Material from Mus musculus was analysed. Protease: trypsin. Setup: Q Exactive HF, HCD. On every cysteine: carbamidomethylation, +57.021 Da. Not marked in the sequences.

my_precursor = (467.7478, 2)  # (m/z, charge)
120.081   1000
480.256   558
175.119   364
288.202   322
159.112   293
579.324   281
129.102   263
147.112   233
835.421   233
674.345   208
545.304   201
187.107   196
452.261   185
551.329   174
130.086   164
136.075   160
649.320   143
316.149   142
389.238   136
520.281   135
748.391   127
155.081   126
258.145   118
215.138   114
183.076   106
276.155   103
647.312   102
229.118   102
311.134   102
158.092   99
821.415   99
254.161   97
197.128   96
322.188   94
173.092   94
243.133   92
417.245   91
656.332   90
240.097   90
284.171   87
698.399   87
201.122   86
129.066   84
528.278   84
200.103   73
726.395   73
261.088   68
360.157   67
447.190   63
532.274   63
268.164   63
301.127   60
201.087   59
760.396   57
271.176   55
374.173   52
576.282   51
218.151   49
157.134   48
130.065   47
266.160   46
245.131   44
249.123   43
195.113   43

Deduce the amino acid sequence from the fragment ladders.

Precursor neutral mass is 933.481 Da (m/z 467.7478, charge state 2+).

y series, read from the C-terminus, beginning at water plus a proton (19.018):
y1 147.112: +128.094 = K
y2 276.155: +129.043 = E
y3 389.238: +113.083 = L/I
y4 520.281: +131.043 = M
y5 649.320: +129.039 = E
y6 748.391: +99.071 = V
y7 835.421: +87.030 = S
What remains between the final y ion and the whole peptide (MH+)? 99.07 = V

The matched sequence, VSVEMLEK, has a theoretical mass of 933.484 Da. Caveat: nothing in these steps tells L from I.

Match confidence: high, 99%
Peak assignments:
y1-H2O: 129.10
y1-NH3: 130.09
y1: 147.11
a2: 159.11
b2: 187.11
y2-H2O: 258.15
b3-H2O: 268.16
y2: 276.16
SVE internal: 316.15
VEM internal: 360.16
EML internal: 374.17
y3: 389.24
SVEM internal: 447.19
y4: 520.28
y5: 649.32
y6: 748.39
y7: 835.42